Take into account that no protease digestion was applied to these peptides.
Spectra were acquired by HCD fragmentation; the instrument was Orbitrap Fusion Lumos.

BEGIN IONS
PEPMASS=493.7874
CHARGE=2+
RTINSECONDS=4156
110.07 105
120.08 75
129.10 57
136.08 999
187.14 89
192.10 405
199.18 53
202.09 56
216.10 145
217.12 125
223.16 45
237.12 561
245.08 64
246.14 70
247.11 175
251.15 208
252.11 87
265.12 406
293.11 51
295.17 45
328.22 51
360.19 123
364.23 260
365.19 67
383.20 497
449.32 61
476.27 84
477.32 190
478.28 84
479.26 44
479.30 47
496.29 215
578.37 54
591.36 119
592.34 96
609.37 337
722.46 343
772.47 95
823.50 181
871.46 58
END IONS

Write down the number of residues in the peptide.
It contains 8 residues.

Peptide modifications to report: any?
No.

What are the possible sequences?
YTILLHNI
Posterior probability: 99%

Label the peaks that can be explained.
mz,ion
246.14,y2
383.20,y3
496.29,y4
609.37,y5
722.46,y6
823.50,y7
265.12,b2
365.19,y3-H2O
478.28,y4-H2O
479.26,y4-NH3
592.34,y5-NH3
247.11,b2-H2O
360.19,b3-H2O
237.12,a2
223.16,int LH-CO
251.15,int LH
252.11,int HN
328.22,int TIL
364.23,int LLH
477.32,int ILLH
110.07,imm H
136.08,imm Y

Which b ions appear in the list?
b2.

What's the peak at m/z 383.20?
Identity of m/z 383.20: y3 - the last 3 residues (HNI), charge 1+.

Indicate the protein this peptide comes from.
Latexin (LXN, Q9BS40), residues 180 to 187.

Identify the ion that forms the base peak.
m/z 136.08 = imm Y; the immonium ion of tyrosine.